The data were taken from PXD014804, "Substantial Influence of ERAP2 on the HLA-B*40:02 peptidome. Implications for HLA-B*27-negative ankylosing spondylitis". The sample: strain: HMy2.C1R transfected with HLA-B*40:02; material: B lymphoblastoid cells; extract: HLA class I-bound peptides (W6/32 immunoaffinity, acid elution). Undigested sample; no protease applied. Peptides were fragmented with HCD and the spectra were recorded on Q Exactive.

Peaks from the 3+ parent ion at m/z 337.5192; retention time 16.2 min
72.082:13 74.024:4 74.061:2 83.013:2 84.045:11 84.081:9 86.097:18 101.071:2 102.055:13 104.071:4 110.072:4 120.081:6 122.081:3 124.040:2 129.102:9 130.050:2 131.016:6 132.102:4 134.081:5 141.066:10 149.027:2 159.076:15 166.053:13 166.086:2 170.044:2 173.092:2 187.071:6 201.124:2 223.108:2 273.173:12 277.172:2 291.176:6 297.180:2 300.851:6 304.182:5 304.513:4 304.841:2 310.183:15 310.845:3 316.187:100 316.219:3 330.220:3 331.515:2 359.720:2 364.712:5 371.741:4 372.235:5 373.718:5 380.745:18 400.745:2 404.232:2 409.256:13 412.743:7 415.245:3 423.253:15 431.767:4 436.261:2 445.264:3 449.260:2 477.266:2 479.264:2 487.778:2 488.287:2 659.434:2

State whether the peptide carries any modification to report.
Yes, as follows: oxidation on M8.

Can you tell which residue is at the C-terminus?
Methionine, written M.

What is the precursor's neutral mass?
1009.536 Da; that is (m/z − 1.00728) times 3.

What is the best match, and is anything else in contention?
GEKRKFVM[Oxidation]
Conf.: high, 99%

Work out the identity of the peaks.
| m/z | ion |
|---|---|
| 72.082 | V immonium |
| 84.045 | E-H2O immonium |
| 84.081 | K-NH3 immonium |
| 102.055 | E immonium |
| 120.081 | F immonium |
| 159.076 | a2 |
| 166.053 | y1 |
| 187.071 | b2 |
| 201.124 | y2-CH4SO |
| 291.176 | b5-H2O++ |
| 316.187 | prec-CH4SO+++ |
| 331.515 | prec-H2O+++ |
| 364.712 | b6-H2O++ |
| 373.718 | b6++ |
| 380.745 | y6-CH4SO++ |
| 404.232 | y6-NH3++ |
| 412.743 | y6++ |
| 423.253 | b7++ |
| 445.264 | y7-CH4SO++ |
| 477.266 | y7++ |

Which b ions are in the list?
b2, b6 and b7.

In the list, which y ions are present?
y1, y6 and y7.